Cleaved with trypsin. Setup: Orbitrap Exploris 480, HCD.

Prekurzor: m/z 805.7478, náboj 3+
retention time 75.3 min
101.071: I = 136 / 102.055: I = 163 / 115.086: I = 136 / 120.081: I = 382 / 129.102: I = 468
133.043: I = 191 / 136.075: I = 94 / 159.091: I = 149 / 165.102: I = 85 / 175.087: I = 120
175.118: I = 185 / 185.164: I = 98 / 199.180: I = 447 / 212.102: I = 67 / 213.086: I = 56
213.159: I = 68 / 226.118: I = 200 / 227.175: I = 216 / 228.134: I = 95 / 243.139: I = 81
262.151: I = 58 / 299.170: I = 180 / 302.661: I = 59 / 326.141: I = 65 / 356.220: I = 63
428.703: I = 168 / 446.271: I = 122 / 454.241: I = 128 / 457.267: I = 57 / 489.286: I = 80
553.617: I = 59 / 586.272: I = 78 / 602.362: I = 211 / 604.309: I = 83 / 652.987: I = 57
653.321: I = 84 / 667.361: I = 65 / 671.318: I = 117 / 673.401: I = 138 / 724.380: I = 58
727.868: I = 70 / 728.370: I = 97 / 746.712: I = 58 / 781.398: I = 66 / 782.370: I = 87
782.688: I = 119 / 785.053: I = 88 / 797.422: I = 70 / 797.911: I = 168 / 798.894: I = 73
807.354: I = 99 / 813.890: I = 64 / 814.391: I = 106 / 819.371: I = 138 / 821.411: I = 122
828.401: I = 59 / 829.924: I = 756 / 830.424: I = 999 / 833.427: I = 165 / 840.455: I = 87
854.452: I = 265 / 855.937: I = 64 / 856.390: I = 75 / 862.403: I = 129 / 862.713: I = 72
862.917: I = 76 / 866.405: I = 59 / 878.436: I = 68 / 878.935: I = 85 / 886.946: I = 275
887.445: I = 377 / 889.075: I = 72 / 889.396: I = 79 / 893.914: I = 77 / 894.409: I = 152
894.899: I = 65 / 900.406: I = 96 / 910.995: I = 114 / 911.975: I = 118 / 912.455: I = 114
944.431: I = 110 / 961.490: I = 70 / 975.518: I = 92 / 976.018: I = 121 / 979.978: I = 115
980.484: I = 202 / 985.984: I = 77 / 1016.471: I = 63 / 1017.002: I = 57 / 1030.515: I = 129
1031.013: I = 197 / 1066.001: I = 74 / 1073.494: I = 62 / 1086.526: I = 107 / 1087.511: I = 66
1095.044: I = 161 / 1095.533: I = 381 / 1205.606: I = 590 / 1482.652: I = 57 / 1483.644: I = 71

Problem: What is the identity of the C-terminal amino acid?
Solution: Arginine [R].

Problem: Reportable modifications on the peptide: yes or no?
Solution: Yes, report carbamidomethylation on C14.

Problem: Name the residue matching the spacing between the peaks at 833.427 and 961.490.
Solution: The interval measures 128.063 and matches glutamine (Q), residue mass 128.059.

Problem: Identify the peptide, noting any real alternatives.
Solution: LIETWNPNNKPFQC(+57.02)AGVALSR
ID confidence: confident, 99%
Alternative assignments: none close

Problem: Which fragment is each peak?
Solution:
ion	m/z
immonium Q	101.071
immonium E	102.055
immonium F	120.081
immonium C(cam)	133.043
immonium W	159.091
y1	175.118
a2	199.180
b2	227.175
internal AGV	228.134
y2	262.151
internal AGVA	299.170
b3	356.220
y4	446.271
internal PNNK	454.241
b4	457.267
y6	602.362
y12++	667.361
y7	673.401
y13++	724.380
b12++	727.868
b12++ M+1	728.370
y14++	781.398
y15-NH3++	821.411
y15++	829.924
y15++ M+1	830.424
y8	833.427
b7	854.452
b14-H2O++	862.917
y16-NH3++	878.436
y16-NH3++ M+1	878.935
y16++	886.946
y16++ M+1	887.445
y9	961.490
y17++	979.978
y17++ M+1	980.484
y18++	1030.515
y18++ M+1	1031.013
y19-NH3++	1086.526
y19++	1095.044
y11	1205.606

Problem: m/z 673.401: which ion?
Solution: m/z 673.401 corresponds to y7, i.e. the last 7 residues (AGVALSR), charge 1+.

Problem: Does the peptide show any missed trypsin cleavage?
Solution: None were missed.

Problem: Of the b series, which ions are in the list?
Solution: b2, b3, b4, b7 and b12.

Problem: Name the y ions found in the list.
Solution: y1, y2, y4, y6, y7, y8, y9, y11, y12, y13, y14, y15, y16, y17, y18 and y19.